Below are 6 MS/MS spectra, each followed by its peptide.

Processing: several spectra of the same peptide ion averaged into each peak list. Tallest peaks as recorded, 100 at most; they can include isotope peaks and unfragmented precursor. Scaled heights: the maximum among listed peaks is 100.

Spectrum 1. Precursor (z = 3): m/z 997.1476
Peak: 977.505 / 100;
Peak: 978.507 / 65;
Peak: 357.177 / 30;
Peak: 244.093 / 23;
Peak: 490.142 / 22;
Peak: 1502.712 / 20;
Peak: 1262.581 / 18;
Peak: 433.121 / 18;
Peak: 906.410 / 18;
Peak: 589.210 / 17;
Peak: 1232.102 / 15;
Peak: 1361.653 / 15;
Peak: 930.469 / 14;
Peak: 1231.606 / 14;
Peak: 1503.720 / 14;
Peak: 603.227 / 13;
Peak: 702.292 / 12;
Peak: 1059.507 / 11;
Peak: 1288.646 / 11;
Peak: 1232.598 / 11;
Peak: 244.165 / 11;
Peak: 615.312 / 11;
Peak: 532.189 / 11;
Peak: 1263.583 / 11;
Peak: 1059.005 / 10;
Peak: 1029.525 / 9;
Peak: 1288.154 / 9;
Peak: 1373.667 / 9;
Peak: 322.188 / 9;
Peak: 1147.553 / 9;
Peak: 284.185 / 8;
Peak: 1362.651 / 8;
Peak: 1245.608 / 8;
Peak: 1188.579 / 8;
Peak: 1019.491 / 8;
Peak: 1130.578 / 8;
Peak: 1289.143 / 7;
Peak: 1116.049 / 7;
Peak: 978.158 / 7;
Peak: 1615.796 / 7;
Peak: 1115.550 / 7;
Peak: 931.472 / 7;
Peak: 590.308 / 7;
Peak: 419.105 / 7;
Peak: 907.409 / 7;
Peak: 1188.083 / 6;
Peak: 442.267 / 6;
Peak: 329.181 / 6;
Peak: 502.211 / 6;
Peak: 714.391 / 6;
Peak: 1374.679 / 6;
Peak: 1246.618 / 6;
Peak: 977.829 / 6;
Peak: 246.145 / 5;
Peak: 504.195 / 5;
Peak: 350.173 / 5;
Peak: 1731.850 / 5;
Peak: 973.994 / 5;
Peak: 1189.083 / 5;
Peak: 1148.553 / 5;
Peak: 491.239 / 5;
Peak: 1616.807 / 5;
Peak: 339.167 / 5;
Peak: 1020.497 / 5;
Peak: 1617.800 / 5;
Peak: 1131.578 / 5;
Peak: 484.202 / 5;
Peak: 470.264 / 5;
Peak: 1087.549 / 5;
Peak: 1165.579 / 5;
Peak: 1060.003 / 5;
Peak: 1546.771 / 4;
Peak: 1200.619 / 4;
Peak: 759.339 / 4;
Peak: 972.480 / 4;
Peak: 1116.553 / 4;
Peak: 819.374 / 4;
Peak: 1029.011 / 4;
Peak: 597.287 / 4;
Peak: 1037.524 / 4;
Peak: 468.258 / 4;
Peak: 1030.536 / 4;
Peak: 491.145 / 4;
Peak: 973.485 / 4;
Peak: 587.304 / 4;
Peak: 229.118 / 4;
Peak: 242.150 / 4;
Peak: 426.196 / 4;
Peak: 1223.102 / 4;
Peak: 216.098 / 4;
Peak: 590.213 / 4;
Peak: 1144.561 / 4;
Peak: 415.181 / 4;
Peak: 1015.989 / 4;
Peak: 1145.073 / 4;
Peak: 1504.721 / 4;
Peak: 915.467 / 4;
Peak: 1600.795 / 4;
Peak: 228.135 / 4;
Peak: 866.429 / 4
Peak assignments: 244.165 y2 +PK, 468.258 y4 +SH, 615.312 y5 +F, 714.391 y6 +V, 930.469 y8 +SE, 1029.525 y9 +V, 1130.578 y10 +T, 1245.608 y11 +D, 1373.667 y12 +Q, 1502.712 y13 +E, 1615.796 y14 +I, 931.472 y8 M+1, 1030.536 y9 M+1, 1131.578 y10 M+1, 1246.618 y11 M+1, 1374.679 y12 M+1, 1503.720 y13 M+1, 1504.721 y13 M+2, 1616.807 y14 M+1, 1617.800 y14 M+2
Possible peptides:
  IC(cam)DCVAVISNGELIEQDTVSEVFSHPK	very strong
PTMs: carbamidomethylation on C2
Elemental formula: C128H205N33O45S2
Bonds covered: 11 of 26

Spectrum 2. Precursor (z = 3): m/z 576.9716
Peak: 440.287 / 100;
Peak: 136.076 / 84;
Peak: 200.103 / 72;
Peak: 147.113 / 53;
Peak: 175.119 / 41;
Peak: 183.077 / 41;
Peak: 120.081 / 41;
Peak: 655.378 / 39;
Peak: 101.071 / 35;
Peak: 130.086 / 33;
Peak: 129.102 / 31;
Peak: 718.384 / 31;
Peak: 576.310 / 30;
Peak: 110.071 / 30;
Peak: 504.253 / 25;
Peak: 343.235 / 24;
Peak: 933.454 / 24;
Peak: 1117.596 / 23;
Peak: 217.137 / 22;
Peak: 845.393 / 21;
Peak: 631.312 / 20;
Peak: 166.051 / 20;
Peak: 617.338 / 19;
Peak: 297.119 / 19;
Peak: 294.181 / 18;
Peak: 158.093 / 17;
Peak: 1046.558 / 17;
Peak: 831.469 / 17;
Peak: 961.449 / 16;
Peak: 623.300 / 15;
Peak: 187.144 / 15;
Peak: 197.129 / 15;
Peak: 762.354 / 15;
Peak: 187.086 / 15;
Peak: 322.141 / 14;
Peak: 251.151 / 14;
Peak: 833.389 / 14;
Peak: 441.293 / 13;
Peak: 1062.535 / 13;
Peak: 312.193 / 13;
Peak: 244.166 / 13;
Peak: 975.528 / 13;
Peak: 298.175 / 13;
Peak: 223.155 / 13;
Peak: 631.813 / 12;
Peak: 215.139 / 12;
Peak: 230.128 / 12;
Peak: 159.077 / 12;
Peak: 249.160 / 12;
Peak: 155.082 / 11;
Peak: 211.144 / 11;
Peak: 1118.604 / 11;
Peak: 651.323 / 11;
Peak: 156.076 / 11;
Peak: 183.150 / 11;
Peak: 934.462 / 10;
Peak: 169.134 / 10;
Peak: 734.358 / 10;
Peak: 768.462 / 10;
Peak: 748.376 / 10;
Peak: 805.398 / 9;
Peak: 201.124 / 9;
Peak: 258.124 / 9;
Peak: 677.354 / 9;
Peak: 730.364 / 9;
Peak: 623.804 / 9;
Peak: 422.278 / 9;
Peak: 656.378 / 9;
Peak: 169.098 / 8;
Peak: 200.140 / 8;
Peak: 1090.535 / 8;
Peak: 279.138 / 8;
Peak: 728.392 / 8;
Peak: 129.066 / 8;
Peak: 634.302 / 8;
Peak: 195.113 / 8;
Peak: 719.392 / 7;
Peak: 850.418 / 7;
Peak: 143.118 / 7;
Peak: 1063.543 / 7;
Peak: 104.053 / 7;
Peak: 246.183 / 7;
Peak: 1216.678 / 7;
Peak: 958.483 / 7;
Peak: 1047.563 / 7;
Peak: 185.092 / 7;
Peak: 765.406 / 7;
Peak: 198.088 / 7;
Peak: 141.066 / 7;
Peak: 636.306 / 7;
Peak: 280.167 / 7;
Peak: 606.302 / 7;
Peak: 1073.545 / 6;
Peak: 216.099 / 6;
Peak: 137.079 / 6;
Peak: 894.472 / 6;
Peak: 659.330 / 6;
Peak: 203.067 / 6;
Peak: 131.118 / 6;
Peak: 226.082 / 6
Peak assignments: 169.098 y1 +K-(na), 677.354 y7, 975.528 y10 +GQL, 1046.558 y11 +A, 1117.596 y12 +A, 1216.678 y13 +V, 765.406 y16²⁺ +NAQ, 200.103 b2 +AQ, 958.483 y10-NH3, 183.077 b2-NH3, 297.119 b3-NH3, 101.071 Q immonium, 1047.563 y11 M+1, 1118.604 y12 M+1
Possible peptides:
  AQNAQVAAGQLGGTPPVK with a sodium ion in place of a proton (+21.982 Da) (unlocalised)	strong

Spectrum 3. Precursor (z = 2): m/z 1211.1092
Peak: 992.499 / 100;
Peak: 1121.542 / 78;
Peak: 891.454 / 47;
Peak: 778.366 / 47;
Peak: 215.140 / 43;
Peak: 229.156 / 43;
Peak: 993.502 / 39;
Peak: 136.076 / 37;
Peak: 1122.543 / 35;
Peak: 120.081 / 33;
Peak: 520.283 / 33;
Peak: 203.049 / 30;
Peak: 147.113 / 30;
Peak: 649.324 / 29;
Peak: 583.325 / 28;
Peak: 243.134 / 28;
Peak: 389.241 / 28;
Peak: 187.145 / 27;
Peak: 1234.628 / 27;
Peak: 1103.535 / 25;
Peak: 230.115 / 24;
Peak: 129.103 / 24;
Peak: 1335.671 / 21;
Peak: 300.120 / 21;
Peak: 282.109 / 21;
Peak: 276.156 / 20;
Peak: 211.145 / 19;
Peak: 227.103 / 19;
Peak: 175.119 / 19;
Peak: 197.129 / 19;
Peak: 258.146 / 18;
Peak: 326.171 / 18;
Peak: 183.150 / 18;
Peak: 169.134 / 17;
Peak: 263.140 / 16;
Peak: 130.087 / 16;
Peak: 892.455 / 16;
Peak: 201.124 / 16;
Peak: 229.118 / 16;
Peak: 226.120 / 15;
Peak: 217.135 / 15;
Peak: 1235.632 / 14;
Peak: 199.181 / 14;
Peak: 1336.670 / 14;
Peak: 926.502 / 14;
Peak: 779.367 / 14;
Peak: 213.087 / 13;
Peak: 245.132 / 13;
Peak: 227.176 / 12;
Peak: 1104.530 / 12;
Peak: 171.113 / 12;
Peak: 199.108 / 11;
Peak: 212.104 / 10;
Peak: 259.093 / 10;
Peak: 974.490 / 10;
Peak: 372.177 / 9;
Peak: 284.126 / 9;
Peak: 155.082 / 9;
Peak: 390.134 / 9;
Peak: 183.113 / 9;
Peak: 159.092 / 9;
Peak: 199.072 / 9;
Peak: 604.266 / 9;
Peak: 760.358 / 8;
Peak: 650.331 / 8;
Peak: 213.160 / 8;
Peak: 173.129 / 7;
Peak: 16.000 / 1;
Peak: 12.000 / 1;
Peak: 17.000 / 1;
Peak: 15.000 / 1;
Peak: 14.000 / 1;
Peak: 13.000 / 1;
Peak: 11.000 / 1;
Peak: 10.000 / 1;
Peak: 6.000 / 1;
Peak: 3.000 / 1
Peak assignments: 147.113 y1 +K, 276.156 y2 +E, 389.241 y3 +L, 520.283 y4 +M, 649.324 y5 +E, 778.366 y6 +E, 891.454 y7 +L, 992.499 y8 +T, 1121.542 y9 +E, 1234.628 y10 +L, 1335.671 y11 +T, 215.140 b2 +TL, 129.103 y1-H2O, 130.087 y1-NH3, 258.146 y2-H2O, 760.358 y6-H2O, 974.490 y8-H2O, 1103.535 y9-H2O, 197.129 b2-H2O, 187.145 a2, 217.135 ML-CO internal, 243.134 LE internal, 245.132 ML internal, 259.093 EE internal, 372.177 LEE internal, 390.134 EEM internal, 650.331 y5 M+1, 779.367 y6 M+1, 892.455 y7 M+1, 993.502 y8 M+1, 1104.530 y9-H2O M+1, 1122.543 y9 M+1, 1235.632 y10 M+1, 1336.670 y11 M+1
Possible peptides:
  TLRAQAREC(cam)TLETLEEMLEK	very strong
PTMs: carbamidomethylation on C9
Elemental formula: C100H173N29O36S2
Bonds covered: 12 of 19

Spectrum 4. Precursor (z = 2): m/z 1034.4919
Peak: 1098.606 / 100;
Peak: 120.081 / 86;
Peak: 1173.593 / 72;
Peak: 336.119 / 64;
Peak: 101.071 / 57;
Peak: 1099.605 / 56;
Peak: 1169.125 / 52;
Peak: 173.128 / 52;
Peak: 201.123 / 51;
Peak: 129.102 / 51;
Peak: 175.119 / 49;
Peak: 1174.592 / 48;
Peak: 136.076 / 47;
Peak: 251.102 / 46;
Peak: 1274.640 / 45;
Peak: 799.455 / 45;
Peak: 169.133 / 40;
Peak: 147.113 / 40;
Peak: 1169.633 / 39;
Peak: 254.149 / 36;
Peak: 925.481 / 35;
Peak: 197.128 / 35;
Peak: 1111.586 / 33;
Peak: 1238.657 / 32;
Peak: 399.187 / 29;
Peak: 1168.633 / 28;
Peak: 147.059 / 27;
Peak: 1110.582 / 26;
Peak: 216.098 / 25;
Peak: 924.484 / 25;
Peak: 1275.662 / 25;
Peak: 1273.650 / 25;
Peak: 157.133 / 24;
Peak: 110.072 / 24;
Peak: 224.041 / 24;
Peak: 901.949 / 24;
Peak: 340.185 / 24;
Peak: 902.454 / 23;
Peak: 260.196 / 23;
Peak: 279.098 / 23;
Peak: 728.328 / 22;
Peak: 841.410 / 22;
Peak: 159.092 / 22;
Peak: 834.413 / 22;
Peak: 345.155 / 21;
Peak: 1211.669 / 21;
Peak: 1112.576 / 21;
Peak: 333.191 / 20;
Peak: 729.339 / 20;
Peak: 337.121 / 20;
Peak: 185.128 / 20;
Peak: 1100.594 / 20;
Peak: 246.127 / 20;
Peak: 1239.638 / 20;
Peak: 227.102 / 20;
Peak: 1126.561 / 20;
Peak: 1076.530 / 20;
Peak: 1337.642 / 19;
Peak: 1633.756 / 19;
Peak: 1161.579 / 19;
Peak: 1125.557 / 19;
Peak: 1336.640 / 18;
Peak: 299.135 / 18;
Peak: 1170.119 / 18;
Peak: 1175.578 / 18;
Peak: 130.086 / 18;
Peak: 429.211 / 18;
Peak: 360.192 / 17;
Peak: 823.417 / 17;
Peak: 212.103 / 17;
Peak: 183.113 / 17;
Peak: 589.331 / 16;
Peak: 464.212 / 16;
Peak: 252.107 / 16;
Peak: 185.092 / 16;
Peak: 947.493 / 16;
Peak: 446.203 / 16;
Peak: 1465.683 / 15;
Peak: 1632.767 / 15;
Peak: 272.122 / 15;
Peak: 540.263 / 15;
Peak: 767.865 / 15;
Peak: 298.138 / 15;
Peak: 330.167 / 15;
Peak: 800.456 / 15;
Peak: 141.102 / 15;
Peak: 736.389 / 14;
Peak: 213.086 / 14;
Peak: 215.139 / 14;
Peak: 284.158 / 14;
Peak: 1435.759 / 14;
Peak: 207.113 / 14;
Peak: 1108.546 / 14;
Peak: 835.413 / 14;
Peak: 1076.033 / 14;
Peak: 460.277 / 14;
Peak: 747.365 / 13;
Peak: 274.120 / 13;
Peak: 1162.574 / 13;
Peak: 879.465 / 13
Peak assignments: 147.113 y1 +K, 333.191 y2 +W, 834.413 y7, 947.493 y8 +L, 1173.593 y10 +PE, 1336.640 y11 +Y, 1465.683 y12 +E, 201.123 b2 +SL, 330.167 b3 +E, 129.102 y1-H2O, 130.086 y1-NH3, 183.113 b2-H2O, 173.128 a2, 136.076 Y immonium, 159.092 W immonium, 835.413 y7 M+1, 1174.592 y10 M+1, 1175.578 y10 M+2, 1337.642 y11 M+1
Possible peptides:
  SLEC(pam)VEYPELGMEAIWK	very strong
PTMs: propionamide on C4
Elemental formula: C93H142N20O29S2
Bonds covered: 9 of 16

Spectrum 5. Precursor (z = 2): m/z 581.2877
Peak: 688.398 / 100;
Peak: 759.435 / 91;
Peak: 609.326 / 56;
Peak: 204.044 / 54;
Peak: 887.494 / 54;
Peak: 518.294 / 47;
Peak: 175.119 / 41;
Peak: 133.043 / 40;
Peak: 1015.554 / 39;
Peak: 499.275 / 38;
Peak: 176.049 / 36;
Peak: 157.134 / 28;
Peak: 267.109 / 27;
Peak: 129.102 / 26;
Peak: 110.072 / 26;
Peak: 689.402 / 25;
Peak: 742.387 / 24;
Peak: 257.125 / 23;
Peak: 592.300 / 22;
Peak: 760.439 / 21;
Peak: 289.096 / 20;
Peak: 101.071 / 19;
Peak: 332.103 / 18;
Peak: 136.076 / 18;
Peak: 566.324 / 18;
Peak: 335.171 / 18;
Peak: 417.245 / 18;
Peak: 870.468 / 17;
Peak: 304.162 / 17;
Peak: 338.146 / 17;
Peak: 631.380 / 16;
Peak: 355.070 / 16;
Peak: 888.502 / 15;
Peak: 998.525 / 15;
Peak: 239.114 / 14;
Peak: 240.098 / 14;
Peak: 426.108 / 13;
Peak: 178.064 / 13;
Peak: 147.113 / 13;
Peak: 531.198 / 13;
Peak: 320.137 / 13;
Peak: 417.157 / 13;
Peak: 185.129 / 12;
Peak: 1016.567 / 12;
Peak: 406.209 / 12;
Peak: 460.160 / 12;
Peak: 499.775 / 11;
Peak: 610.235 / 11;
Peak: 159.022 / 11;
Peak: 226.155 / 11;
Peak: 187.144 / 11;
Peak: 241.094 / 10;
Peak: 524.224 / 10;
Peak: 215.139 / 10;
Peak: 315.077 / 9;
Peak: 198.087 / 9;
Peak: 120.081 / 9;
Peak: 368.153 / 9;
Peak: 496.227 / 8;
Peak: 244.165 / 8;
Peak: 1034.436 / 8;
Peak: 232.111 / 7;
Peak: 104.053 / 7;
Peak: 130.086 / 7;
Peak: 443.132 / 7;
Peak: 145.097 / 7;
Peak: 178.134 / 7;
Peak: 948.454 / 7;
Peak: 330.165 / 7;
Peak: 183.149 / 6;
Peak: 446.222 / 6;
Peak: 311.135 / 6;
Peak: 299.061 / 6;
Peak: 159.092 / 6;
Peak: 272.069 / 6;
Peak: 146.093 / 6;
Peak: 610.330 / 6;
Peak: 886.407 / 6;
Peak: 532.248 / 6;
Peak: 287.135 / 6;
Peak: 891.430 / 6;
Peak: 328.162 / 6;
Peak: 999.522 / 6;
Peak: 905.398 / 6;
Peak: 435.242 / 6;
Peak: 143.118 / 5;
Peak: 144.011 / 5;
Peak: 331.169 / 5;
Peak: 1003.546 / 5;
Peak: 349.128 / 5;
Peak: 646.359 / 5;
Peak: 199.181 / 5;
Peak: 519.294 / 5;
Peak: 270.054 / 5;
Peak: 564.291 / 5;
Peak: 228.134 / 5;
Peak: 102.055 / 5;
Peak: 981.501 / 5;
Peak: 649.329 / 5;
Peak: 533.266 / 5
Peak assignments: 175.119 y1 +R, 304.162 y2 +E, 417.245 y3 +I, 518.294 y4 +T, 631.380 y5 +L, 688.398 y6 +G, 759.435 y7 +A, 887.494 y8 +Q, 1015.554 y9 +Q, 531.198 b5, 287.135 y2-NH3, 870.468 y8-NH3, 435.242 y8-H2O²⁺, 998.525 y9-NH3, 499.275 y9-H2O²⁺, 257.125 QAG internal, 328.162 QQA internal, 101.071 Q immonium, 102.055 E immonium, 499.775 y9-H2O²⁺ M+1, 519.294 y4 M+1, 689.402 y6 M+1, 760.439 y7 M+1, 888.502 y8 M+1, 999.522 y9-NH3 M+1, 1016.567 y9 M+1
Possible peptides:
  (carb)-CQQAGLTIER	very strong
PTMs: carbamylation on the N-terminus
Elemental formula: C46H80N16O17S
Bonds covered: 9 of 9

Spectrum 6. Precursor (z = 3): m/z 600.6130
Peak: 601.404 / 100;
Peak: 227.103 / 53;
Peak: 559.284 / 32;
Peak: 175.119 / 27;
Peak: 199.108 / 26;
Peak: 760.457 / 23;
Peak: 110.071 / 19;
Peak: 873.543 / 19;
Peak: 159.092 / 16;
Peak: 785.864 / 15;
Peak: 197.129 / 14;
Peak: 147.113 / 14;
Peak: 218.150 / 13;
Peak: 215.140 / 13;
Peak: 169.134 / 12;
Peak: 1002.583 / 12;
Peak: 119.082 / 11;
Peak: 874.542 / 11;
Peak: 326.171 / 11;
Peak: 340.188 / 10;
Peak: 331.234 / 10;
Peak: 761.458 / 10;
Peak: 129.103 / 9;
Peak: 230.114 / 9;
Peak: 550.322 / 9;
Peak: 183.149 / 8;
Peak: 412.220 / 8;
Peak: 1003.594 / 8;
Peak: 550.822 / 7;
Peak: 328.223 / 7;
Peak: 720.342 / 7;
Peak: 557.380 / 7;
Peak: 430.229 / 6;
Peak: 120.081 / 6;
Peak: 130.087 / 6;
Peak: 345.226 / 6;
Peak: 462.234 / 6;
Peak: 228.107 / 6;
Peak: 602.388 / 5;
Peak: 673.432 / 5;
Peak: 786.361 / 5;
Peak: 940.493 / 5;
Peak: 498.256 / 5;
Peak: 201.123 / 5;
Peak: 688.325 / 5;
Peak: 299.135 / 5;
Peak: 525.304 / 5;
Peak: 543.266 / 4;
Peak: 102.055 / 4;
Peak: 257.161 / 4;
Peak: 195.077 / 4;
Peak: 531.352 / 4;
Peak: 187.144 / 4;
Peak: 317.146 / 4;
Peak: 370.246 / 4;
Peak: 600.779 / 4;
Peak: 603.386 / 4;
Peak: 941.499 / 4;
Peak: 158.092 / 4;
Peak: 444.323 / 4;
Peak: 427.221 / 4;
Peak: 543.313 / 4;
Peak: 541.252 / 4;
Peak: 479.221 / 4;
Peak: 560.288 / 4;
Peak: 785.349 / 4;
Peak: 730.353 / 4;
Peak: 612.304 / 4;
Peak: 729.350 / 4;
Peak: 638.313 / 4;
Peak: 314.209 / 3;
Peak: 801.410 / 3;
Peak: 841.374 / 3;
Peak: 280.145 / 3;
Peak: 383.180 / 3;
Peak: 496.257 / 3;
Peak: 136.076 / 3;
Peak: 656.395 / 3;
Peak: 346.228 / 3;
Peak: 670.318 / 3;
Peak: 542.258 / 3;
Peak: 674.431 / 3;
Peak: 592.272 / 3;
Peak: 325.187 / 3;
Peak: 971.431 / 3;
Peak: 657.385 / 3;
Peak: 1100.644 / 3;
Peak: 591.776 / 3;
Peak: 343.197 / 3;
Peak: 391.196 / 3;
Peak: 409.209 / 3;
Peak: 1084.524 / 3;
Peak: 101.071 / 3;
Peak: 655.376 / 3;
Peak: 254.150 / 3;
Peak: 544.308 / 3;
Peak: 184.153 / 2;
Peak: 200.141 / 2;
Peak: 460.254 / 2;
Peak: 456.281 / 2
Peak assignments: 175.119 y1 +R, 391.196 y3 +SE, 462.234 y4 +A, 559.284 y5 +P, 280.145 y5²⁺, 688.325 y6 +E, 801.410 y7 +L, 720.342 y12²⁺, 785.864 y13²⁺ +M, 230.114 b2 +TQ, 158.092 y1-NH3, 670.318 y6-H2O, 841.374 y14-NH3²⁺, 340.188 LEP internal, 101.071 Q immonium, 102.055 E immonium, 159.092 W immonium, 560.288 y5 M+1, 786.361 y13²⁺ M+1
Possible peptides:
  TQMSETIWLEPASER, carrying a sodium ion in place of a proton (+21.982 Da) at an undetermined site	very strong

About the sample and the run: The sample material stems from Escherichia coli. Fragmentation = HCD.